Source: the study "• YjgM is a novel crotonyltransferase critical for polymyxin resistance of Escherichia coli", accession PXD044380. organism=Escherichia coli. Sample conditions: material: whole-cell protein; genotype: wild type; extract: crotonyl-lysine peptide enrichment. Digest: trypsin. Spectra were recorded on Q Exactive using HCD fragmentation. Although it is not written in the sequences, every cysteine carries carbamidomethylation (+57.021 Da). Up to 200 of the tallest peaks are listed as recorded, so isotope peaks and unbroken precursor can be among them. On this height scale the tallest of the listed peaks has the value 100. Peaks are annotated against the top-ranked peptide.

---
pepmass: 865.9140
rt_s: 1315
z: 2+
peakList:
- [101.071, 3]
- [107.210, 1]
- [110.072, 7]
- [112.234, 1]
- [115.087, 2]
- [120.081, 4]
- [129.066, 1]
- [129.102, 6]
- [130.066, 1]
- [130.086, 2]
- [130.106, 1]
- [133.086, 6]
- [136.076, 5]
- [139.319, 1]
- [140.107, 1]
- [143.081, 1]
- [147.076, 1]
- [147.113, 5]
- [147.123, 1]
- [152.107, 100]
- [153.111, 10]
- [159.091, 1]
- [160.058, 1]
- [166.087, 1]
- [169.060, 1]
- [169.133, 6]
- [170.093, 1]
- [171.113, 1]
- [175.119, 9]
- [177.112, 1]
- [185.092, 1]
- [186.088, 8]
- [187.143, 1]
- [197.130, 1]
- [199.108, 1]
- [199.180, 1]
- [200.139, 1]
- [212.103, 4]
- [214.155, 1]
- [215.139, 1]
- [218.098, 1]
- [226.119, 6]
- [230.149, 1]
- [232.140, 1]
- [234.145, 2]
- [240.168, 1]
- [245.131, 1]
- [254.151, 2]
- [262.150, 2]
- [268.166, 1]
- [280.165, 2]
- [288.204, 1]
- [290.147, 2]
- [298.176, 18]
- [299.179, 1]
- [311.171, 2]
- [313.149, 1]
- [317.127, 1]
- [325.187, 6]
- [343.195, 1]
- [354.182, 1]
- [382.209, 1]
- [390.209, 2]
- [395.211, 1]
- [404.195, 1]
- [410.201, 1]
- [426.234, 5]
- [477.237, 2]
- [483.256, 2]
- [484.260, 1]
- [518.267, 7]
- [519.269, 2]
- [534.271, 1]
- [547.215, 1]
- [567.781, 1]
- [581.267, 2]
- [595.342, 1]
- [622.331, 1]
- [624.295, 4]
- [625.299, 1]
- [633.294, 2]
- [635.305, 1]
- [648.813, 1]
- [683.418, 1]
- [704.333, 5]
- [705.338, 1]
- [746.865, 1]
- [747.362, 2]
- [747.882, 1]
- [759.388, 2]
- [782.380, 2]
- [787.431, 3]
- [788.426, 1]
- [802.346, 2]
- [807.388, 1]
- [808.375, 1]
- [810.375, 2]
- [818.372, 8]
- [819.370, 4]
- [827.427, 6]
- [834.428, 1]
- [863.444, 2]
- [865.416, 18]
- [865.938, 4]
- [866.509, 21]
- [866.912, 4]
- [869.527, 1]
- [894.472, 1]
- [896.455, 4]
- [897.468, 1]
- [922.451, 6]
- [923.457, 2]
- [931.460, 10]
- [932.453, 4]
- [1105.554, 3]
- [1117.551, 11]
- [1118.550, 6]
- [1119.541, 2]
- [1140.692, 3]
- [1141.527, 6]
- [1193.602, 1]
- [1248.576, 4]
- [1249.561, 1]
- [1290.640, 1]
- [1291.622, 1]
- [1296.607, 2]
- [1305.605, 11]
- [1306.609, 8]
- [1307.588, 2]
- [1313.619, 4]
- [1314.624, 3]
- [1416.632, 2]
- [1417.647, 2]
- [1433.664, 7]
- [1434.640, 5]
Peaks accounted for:
- y1 +R, 175.119
- y2 +S, 262.150
- y3 +Q, 390.209
- y4 +Q, 518.267
- y5 +D, 633.294
- y6 +A, 704.333
- y7 +N, 818.372
- y8 +L, 931.460
- y9 +W, 1117.551
- y10 +M, 1248.576
- y11 +G, 1305.605
- y12 +Q, 1433.664
- b2 +TK[+68.0262], 298.176
- b3 +Q, 426.234
- b4 +G, 483.256
- y12-NH3, 1416.632
- b2-H2O, 280.165
- int(QGM), 317.127
- int(K[+68.0262]QG), 382.209
- imm Q, 101.071
- imm W, 159.091
- b2 13C, 299.179
- b4 13C, 484.260
- y4 13C, 519.269
- y6 13C, 705.338
- y7 13C, 819.370
- y9 13C, 1118.550
- y11 13C, 1306.609
- y12-NH3 13C, 1417.647
Shortlist:
#1 TK[+68.0262]QGMWLNADQQSR	almost certain, 99%
PTMs: crotonylation on K2
Calculated mass: 1729.8206 Da
Precursor mass error: -4.1 ppm
Share of listed intensity explained: 27%
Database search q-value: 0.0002
Source protein: Aerobic glycerol-3-phosphate dehydrogenase (glpD, P13035)
Taxon: Escherichia coli
Precursor neutral mass: 1729.813 Da
Order taken from the database: T1-K2